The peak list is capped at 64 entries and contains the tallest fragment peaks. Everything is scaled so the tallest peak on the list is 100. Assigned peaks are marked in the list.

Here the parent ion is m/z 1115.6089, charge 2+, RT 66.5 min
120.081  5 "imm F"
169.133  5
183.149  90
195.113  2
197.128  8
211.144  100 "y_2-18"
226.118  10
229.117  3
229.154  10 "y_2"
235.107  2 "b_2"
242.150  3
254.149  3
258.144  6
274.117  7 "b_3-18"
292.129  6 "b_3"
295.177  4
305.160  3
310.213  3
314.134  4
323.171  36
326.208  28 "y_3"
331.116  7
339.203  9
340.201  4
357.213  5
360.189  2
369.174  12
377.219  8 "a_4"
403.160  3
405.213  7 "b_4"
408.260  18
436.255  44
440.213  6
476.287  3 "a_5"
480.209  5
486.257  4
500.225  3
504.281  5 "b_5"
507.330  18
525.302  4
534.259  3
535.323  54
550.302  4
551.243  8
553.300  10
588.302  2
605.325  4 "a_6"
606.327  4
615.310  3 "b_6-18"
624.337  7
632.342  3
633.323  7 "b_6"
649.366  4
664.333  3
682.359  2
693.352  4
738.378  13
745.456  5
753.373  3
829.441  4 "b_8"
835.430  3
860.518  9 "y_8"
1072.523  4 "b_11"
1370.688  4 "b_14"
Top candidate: FSGLVEPVGDALANPPQLVPLP
Posterior probability: 0.90
Competing matches: none
PTMs: none
Molecular formula: C104H164N24O30
Precursor mass error: -0.6 ppm
Explained intensity: 32%
Backbone bonds with an ion: 10 of 21
Neutral mass: 2229.203 Da
Stretches of unproven order: F1-S2, P7-V8, G9-A11, L12-N14, P15-V19, L21-P22

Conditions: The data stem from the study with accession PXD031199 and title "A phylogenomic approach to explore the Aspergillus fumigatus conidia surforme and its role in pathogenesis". Experimental condition: material: conidial surface peptides (trypsin shaving); medium: potato dextrose agar. The digestion used trypsin. Data were collected on Q Exactive HF.